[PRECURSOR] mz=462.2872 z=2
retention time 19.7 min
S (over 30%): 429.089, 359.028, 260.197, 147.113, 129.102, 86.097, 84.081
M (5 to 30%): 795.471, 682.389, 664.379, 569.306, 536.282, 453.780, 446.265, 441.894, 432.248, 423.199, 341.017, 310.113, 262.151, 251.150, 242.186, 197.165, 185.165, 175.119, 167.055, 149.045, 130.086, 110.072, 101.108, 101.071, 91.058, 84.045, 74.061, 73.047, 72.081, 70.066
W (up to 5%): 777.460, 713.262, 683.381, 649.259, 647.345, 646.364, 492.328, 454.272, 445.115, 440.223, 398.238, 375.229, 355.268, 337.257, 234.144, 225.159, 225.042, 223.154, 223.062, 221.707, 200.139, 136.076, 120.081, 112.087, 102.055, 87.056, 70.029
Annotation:
y1 +K: 147.11
y2 +I: 260.20
y3 +D: 375.23
y4 +G: 432.25
y5 +H: 569.31
y6 +L: 682.39
y7 +L: 795.47
y7^2: 398.24
b2 +KL: 242.19
b3 +L: 355.27
b4 +H: 492.33
b6 +GD: 664.38
b7 +I: 777.46
y1-18: 129.10
y1-17: 130.09
b2-17: 225.16
b3-18: 337.26
b6-18: 646.36
b6-17: 647.35
a1: 101.11
prec-17^2: 453.78
int HGD: 310.11
int LHGD: 423.20
imm. K-17: 84.08
imm. L/I: 86.10
imm. H: 110.07
Peptide candidates:
- KLLHGDIK: 0.99
Modified residues: none
Formula: C42H74N12O11
Monoisotopic mass: 922.5600 Da
Explained intensity: 58%
Protein: Lymphokine-activated killer T-cell-originated protein kinase (PBK, Q96KB5)
Taxon: Homo sapiens
Precursor neutral mass: 922.560 Da

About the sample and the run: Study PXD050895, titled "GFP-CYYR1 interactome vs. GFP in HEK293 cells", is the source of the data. This one is from Homo sapiens. The sample: strain: HEK293; material: cell lysate; extract: GFP-Trap affinity pull-down. The digesting enzyme was trypsin. Instrument: Q Exactive HF-X, HCD.